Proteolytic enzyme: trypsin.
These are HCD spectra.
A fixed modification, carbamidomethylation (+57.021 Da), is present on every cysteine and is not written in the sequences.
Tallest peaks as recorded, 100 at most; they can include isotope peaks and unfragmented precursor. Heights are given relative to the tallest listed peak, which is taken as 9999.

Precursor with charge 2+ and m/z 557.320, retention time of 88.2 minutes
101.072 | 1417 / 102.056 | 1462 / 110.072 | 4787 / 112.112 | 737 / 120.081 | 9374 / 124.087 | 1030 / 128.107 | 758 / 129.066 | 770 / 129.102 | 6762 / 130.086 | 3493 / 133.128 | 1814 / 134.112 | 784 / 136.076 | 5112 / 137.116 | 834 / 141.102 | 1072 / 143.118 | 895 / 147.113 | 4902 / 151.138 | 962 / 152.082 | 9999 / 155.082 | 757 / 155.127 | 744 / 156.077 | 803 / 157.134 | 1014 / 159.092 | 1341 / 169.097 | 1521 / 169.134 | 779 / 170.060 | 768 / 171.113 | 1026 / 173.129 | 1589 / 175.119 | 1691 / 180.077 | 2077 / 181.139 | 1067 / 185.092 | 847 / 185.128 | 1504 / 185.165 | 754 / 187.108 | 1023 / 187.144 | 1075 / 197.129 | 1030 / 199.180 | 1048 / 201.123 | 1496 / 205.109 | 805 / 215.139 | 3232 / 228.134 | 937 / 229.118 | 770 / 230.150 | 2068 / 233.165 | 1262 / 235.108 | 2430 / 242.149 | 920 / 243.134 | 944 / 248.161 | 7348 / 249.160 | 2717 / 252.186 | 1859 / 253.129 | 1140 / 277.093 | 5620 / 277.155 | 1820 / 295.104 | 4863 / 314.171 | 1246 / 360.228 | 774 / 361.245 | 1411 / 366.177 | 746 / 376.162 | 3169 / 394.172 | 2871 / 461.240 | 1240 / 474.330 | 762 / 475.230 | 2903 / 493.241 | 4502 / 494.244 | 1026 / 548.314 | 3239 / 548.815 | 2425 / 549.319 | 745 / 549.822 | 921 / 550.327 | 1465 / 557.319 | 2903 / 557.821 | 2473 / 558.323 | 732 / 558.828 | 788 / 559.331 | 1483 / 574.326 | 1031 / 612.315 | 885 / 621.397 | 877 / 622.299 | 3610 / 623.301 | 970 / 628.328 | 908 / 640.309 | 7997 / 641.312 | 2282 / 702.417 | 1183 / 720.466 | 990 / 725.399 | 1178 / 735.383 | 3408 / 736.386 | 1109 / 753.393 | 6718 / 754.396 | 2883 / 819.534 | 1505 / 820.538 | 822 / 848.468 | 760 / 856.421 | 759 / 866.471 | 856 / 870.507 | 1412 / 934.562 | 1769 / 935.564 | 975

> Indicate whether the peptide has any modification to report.
Yes, specifically acetylation on the N-terminus.

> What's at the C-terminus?
Residue: lysine (K).

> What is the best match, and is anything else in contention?
(ac)-HDVVFLITK
Confidence: confident

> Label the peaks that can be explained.
147.113 -> y1, 248.161 -> y2, 361.245 -> y3, 474.330 -> y4, 621.397 -> y5, 720.466 -> y6, 819.534 -> y7, 934.562 -> y8, 180.077 -> b1, 295.104 -> b2, 394.172 -> b3, 493.241 -> b4, 640.309 -> b5, 753.393 -> b6, 866.471 -> b7, 129.102 -> y1-H2O, 130.086 -> y1-NH3, 230.150 -> y2-H2O, 277.093 -> b2-H2O, 376.162 -> b3-H2O, 475.230 -> b4-H2O, 622.299 -> b5-H2O, 735.383 -> b6-H2O, 848.468 -> b7-H2O, 152.082 -> a1, 366.177 -> a3, 612.315 -> a5, 725.399 -> a6, 548.314 -> precursor-H2O++, 557.319 -> precursor++, 187.144 -> IT-CO internal, 197.129 -> IT-H2O internal, 215.139 -> IT internal, 314.171 -> DVV internal, 360.228 -> VFL internal, 461.240 -> DVVF internal, 110.072 -> H immonium, 120.081 -> F immonium, 494.244 -> b4 M+1, 548.815 -> precursor-H2O++ M+1, 549.319 -> precursor-H2O++ M+2, 549.822 -> precursor-H2O++ M+3, 557.821 -> precursor++ M+1, 558.323 -> precursor++ M+2, 558.828 -> precursor++ M+3, 623.301 -> b5-H2O M+1, 641.312 -> b5 M+1, 736.386 -> b6-H2O M+1, 754.396 -> b6 M+1, 820.538 -> y7 M+1, 935.564 -> y8 M+1